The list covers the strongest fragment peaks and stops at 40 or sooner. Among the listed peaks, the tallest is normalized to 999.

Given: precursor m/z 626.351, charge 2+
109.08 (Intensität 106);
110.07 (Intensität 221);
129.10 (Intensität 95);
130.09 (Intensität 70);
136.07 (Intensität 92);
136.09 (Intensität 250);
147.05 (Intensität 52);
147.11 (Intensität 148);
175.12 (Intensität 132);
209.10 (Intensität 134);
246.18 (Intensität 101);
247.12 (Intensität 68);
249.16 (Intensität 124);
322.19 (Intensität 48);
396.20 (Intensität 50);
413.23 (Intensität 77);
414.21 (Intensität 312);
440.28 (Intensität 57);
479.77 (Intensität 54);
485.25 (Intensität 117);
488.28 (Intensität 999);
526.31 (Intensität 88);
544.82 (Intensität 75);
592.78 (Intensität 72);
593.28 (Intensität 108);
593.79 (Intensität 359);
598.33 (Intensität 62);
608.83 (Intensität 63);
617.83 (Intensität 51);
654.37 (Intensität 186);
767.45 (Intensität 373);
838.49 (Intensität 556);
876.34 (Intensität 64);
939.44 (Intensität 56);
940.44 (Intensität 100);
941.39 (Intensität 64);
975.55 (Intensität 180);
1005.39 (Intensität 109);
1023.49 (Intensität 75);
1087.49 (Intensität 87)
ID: YLHALQITHR
Chance of being right: 99%
Mods: none | Formula: C57H90N18O14 | Calculated monoisotopic mass: 1250.6884 Da | Cleavages seen: 8 of 9 | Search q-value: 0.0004 | Neutral mass: 1250.687 Da | Order taken from the database: T8-H9
Identified fragments:
m/z 488.28: y8²⁺
m/z 838.49: y7
m/z 767.45: y6
m/z 414.21: b3
m/z 110.07: imm(H)
m/z 654.37: y5
m/z 975.55: y8
m/z 209.10: int HA
m/z 175.12: y1
m/z 249.16: a2
m/z 485.25: b4
m/z 136.07: imm(Y)
m/z 526.31: y4
m/z 413.23: y3
m/z 544.82: y9²⁺
m/z 598.33: b5
m/z 479.77: y8-NH3²⁺
m/z 396.20: b3-H2O
m/z 322.19: int LHA

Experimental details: Instrument: Orbitrap Fusion ETD (fragmentation by HCD). Sample: chemically synthesised peptides.